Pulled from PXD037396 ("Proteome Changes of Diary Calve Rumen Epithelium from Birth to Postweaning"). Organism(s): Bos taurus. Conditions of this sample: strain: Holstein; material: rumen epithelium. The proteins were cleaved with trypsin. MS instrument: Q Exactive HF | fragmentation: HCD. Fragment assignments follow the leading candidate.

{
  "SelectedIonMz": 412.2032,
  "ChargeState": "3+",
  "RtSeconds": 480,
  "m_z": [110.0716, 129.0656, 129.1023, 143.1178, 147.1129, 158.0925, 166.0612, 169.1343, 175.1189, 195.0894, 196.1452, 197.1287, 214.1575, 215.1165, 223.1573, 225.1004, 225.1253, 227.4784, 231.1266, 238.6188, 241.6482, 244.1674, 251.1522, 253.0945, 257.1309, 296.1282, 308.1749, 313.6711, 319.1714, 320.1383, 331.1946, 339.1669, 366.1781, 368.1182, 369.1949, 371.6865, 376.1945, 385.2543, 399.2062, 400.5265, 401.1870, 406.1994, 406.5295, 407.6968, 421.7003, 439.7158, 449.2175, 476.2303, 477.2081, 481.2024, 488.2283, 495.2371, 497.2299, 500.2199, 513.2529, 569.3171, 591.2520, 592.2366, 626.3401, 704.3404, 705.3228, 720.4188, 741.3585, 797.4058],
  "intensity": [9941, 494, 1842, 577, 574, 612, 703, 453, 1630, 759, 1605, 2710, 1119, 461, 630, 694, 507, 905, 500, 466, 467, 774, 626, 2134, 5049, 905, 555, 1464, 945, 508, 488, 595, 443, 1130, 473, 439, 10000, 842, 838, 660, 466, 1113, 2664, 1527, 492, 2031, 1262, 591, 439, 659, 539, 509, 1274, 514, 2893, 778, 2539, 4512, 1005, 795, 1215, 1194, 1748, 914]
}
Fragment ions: y1+ +R 175.1189, y3+ +SG 319.1714, y4+ +G 376.1945, y5+ +H 513.2529, y5++ 257.1309, y6+ +L 626.3401, y6++ 313.6711, y7+ +D 741.3585, y8++ +H 439.7158, y9++ +D 497.2299, y1-NH3+ 158.0925, y2-NH3+ 215.1165, y5-H2O+ 495.2371, y9-H2O++ 488.2283, b2-NH3+ 225.1253, b3-H2O+ 339.1669, b4-H2O+ 476.2303, b4-NH3+ 477.2081, b4-H2O++ 238.6188, b5-H2O+ 591.2520, b5-NH3+ 592.2366, b5-H2O++ 296.1282, b6-H2O+ 704.3404, b6-NH3+ 705.3228, b7-NH3++ 421.7003, a2+ 214.1575, prec-H2O+++ 406.1994, prec-NH3+++ 406.5295, int HG 195.0894, int LH-CO 223.1573, int DH-CO 225.1004, int LH 251.1522, int DH 253.0945, int LDH 366.1781, int DHD 368.1182, int LDHD 481.2024, imm(H) 110.0716
Leading candidate: QLDHDLHGSGR [0.99]
Mods: none | Molecular formula: C50H79N19O18 | Calculated monoisotopic mass: 1233.5850 Da | Precursor error: +2.2 ppm | Intensity explained: 74% | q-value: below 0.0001 | Organism: Bos taurus | Stretches of unproven order: Q1-L2, S9-G10